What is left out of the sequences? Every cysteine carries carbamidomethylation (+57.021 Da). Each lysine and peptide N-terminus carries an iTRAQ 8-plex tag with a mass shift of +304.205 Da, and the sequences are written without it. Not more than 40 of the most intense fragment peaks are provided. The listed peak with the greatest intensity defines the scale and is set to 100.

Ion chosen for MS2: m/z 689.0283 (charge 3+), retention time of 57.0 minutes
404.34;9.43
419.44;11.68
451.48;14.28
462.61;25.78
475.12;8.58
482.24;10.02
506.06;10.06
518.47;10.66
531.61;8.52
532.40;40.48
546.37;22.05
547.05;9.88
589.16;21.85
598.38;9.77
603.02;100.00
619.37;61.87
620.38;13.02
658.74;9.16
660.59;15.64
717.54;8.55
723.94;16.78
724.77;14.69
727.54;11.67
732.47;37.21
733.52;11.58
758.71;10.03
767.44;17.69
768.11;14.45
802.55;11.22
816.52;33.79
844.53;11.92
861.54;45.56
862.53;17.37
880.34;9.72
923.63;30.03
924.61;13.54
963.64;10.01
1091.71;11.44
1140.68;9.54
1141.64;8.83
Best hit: NIGAGVM(ox)QIEISQDNR
Match probability: 0.99
Competing matches: none found
Modified residues: oxidation on M7
Precursor error: +2.6 ppm
Matched intensity: 66%
Backbone bonds with an ion: 10 of 15
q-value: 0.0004
Protein match: Dmx-like 2 (Dmxl2, F1M3W5)
Position in protein: 3012-3027
Order not fixed by the main ion series: I2-A4, S12-Q13, D14-R16
Fragment matches: y3 (404.34); y5 (619.37); y6 (732.47); y7 (861.54); b1 (419.44); b4 (660.59); b5 (717.54); b6 (816.52); b7 (963.64); b8 (1091.71); b8++ (546.37); b9++ (603.02); b11++ (723.94); y7-NH3 (844.53); y4 or b2 (532.40); b12-H2O++ or y14-H2O++ (758.71); y14++ or b12++ (767.44); y5 iso1 (620.38); y6 iso1 (733.52); y7 iso1 (862.53)

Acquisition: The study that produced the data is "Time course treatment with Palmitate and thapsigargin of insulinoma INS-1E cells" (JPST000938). Sample species: Rattus rattus. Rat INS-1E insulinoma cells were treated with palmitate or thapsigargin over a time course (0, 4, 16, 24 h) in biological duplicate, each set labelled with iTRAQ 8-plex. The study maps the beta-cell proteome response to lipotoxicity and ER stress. Recorded for this sample: material: INS-1E insulinoma cells; strain: INS-1E. Proteins were proteolysed with trypsin. Instrument: LTQ Orbitrap Velos (fragmentation by CID). Fragment tolerance: 0.5 m/z.